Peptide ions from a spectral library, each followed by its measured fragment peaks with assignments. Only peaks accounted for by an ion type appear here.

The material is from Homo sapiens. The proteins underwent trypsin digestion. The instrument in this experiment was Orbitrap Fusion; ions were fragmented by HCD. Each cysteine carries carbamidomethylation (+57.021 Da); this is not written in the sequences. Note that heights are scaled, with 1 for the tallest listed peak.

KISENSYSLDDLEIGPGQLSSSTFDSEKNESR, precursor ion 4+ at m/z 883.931
{243.135, 0.056} <internal-LE>,
{262.153, 0.095} <y2>,
{283.142, 0.137} <internal-PGQ>,
{340.163, 0.059} <internal-GPGQ>,
{344.148, 0.056} <internal-LDD>,
{396.227, 0.044} <internal-PGQL>,
{431.178, 0.050} <internal-SLDD>,
{505.239, 0.076} <y4>,
{623.629, 0.237} <y17^3+>,
{626.791, 0.090} <b11^2+>,
{633.335, 0.070} <y5>,
{641.326, 0.159} <b6-H2O>,
{642.636, 0.095} <y18^3+>,
{680.326, 0.046} <y19^3+>,
{693.812, 0.073} <y12^2+>,
{737.328, 0.227} <y13^2+>,
{793.871, 0.203} <y14^2+>,
{822.405, 0.153} <b7>,
{849.406, 0.242} <y7>,
{857.899, 0.077} <y15^2+>,
{886.413, 0.133} <y16^2+>,
{891.422, 0.073} <b8-H2O>,
{909.433, 0.138} <b8>,
{925.936, 0.047} <y17-H2O^2+>,
{926.426, 0.086} <y17-NH3^2+>,
{934.940, 0.803} <y17^2+>,
{954.939, 0.101} <y18-NH3^2+>,
{963.451, 1.000} <y18^2+>,
{1019.992, 0.335} <y19^2+>,
{1022.514, 0.094} <b9>,
{1075.509, 0.063} <y20-H2O^2+>,
{1084.516, 0.127} <y20^2+>,
{1111.507, 0.104} <y9>,
{1137.544, 0.099} <b10>,
{1212.556, 0.111} <y10>,
{1234.563, 0.046} <b11-H2O>,
{1252.575, 0.498} <b11>,
{1299.582, 0.129} <y11>,
{1365.659, 0.122} <b12>,
{1386.621, 0.166} <y12>,
{1473.652, 0.316} <y13>,
{1476.679, 0.068} <b13-H2O>,
{1494.706, 0.367} <b13>,
{1586.741, 0.125} <y14>,
{1607.775, 0.089} <b14>,
{1664.804, 0.088} <b15>
Confidence in the match: strong

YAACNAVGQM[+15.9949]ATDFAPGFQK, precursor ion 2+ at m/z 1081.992
{232.074, 0.025} <internal-AC>,
{235.109, 0.057} <b2>,
{257.162, 0.033} <y2-H2O>,
{258.146, 0.041} <y2-NH3>,
{275.082, 0.032} <internal-CN>,
{275.172, 0.047} <y2>,
{285.157, 0.024} <internal-NAV>,
{306.146, 0.040} <b3>,
{346.119, 0.110} <internal-ACN>,
{422.243, 0.030} <y3>,
{430.211, 0.087} <internal-PGFQ>,
{466.175, 0.023} <b4>,
{479.265, 0.037} <y4>,
{559.294, 0.038} <y5-NH3>,
{563.192, 0.076} <b5-NH3>,
{576.316, 1.000} <y5>,
{580.220, 0.037} <b5>,
{634.232, 0.110} <b6-NH3>,
{647.354, 0.213} <y6>,
{651.258, 0.102} <b6>,
{733.298, 0.064} <b7-NH3>,
{750.326, 0.062} <b7>,
{794.420, 0.126} <y7>,
{909.451, 0.072} <y8>,
{935.411, 0.023} <b9>,
{1010.494, 0.090} <y9>,
{1065.426, 0.024} <b10-NH3>,
{1164.567, 0.054} <y11-CH4SO>,
{1228.566, 0.081} <y11>,
{1292.627, 0.021} <y12-CH4SO>,
{1349.656, 0.220} <y13-CH4SO>,
{1395.648, 0.023} <y13-H2O>,
{1396.621, 0.035} <y13-NH3>,
{1413.650, 0.351} <y13>,
{1448.723, 0.075} <y14-CH4SO>,
{1512.722, 0.121} <y14>,
{1519.752, 0.022} <y15-CH4SO>,
{1583.746, 0.046} <y15>,
{1633.801, 0.021} <y16-CH4SO>,
{1697.786, 0.034} <y16>
Confidence in the match: very strong

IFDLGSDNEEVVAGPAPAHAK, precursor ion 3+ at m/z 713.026
{147.113, 0.141} <y1>,
{169.098, 0.091} <internal-PA>,
{171.113, 0.090} <internal-LG>,
{201.124, 0.094} <y2-NH3>,
{226.120, 0.113} <internal-AGP>,
{228.136, 0.067} <internal-VAG>,
{229.120, 0.077} <internal-DL>,
{233.166, 0.485} <a2>,
{261.161, 0.193} <b2>,
{346.200, 0.152} <y7^2+>,
{355.210, 0.082} <y3>,
{374.711, 0.100} <y8^2+>,
{376.189, 0.414} <b3>,
{523.302, 0.662} <y5>,
{594.332, 0.090} <y6>,
{691.392, 0.593} <y7>,
{748.415, 1.000} <y8>,
{819.450, 0.891} <y9>,
{862.404, 0.086} <b8>,
{918.520, 0.647} <y10>,
{938.954, 0.109} <y19^2+>,
{991.443, 0.143} <b9>,
{1012.490, 0.109} <y20^2+>,
{1017.594, 0.185} <y11>,
{1103.464, 0.076} <b10-NH3>,
{1120.477, 0.290} <b10>,
{1146.637, 0.128} <y12>
Confidence in the match: very strong

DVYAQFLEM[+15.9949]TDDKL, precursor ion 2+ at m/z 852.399
{120.081, 0.331} <imm F>,
{136.076, 1.000} <imm Y>,
{187.108, 0.448} <a2>,
{207.114, 0.094} <internal-YA-CO>,
{215.104, 0.350} <b2>,
{215.140, 0.116} <internal-LE-CO>,
{235.110, 0.157} <internal-YA>,
{243.137, 0.086} <internal-LE>,
{260.198, 0.094} <y2>,
{363.169, 0.204} <internal-YAQ>,
{375.226, 0.071} <y3>,
{378.168, 0.390} <b3>,
{449.205, 0.206} <b4>,
{591.297, 0.148} <y5>,
{674.339, 0.077} <y6-CH4SO>,
{738.335, 0.148} <y6>,
{867.382, 0.205} <y7>,
{916.465, 0.122} <y8-CH4SO>,
{980.459, 0.293} <y8>,
{1063.534, 0.184} <y9-CH4SO>,
{1127.530, 0.359} <y9>,
{1191.593, 0.071} <y10-CH4SO>,
{1255.594, 0.113} <y10>,
{1262.630, 0.132} <y11-CH4SO>,
{1326.632, 0.159} <y11>
Confidence in the match: very strong